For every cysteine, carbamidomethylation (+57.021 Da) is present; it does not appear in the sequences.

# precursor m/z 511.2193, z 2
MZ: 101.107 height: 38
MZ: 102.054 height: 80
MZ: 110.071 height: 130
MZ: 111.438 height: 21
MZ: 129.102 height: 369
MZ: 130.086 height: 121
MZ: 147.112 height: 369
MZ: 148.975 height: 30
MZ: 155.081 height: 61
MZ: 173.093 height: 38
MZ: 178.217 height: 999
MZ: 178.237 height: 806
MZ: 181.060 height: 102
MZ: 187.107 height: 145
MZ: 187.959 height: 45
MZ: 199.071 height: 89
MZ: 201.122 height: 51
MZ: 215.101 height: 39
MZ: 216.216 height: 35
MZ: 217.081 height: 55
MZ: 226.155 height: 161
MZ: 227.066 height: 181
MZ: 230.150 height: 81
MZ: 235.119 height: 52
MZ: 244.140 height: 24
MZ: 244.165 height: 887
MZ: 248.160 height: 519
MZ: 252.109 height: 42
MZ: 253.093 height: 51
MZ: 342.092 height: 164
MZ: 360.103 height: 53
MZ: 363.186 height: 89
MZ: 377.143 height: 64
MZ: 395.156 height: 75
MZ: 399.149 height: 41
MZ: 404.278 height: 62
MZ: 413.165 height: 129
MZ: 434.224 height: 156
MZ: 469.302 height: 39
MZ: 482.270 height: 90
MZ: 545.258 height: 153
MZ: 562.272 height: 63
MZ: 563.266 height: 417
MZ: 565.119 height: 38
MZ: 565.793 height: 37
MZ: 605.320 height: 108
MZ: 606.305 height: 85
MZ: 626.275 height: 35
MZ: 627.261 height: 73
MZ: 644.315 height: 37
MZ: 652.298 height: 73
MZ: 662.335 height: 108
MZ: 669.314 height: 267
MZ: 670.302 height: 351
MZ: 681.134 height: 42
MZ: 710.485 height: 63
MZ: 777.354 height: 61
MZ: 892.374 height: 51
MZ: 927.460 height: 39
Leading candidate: EDDVEADTK
P(correct): 99%
Modifications: none; Theoretical neutral mass: 1020.4247 Da; Error: -0.7 ppm; Share of listed intensity explained: 35%; Precursor neutral mass: 1020.424 Da; Order taken from the database: E1-D2
Ion assignments: Imm-K (101.107) | a1 (102.054) | y1-H2O (129.102) | y1-NH3 (130.086) | y1 (147.112) | a2 (217.081) | b2-H2O (227.066) | y2-H2O (230.150) | y2 (248.160) | b3-H2O (342.092) | b3 (360.103) | y3 (363.186) | y4 (434.224) | y5-H2O (545.258) | y5 (563.266) | y6 (662.335) | y7 (777.354)

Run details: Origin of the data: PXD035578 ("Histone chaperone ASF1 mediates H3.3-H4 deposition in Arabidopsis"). The origin of the sample is Arabidopsis thaliana. The sample: strain: Col-0; method: IP-MS, 140 min gradient, Orbitrap. Enzyme used for proteolysis: trypsin. Peptides were fragmented with HCD.